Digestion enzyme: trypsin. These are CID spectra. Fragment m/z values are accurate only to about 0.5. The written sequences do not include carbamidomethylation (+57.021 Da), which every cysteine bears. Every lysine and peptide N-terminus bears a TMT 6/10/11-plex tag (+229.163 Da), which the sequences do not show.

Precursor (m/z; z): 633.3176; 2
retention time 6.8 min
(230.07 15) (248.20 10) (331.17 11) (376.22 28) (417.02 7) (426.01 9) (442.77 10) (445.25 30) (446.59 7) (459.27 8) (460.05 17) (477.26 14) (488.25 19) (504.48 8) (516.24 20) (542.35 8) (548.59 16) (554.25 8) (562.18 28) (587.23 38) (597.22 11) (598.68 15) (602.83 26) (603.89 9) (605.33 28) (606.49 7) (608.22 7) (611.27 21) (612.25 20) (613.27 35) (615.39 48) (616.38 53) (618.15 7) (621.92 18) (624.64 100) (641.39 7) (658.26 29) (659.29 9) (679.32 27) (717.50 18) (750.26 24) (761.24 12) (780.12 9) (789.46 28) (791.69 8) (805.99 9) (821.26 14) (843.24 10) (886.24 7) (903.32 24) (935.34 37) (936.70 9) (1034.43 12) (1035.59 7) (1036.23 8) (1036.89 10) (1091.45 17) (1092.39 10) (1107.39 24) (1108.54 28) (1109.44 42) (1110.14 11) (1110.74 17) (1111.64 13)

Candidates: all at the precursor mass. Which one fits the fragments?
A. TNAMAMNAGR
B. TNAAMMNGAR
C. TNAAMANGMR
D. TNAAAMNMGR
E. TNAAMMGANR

Answer: D

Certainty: secure, 99%
Identified fragments: 477.26 y4, 608.22 y5, 679.32 y6, 750.26 y7, 821.26 y8, 935.34 y9, 331.17 b1, 445.25 b2, 516.24 b3, 587.23 b4, 658.26 b5, 789.46 b6, 903.32 b7, 1034.43 b8, 1091.45 b9, 641.39 b5-NH3, 886.24 b7-NH3, 488.25 a3, 624.64 precursor-H2O++, 659.29 b5 iso1, 1035.59 b8 iso1, 1092.39 b9 iso1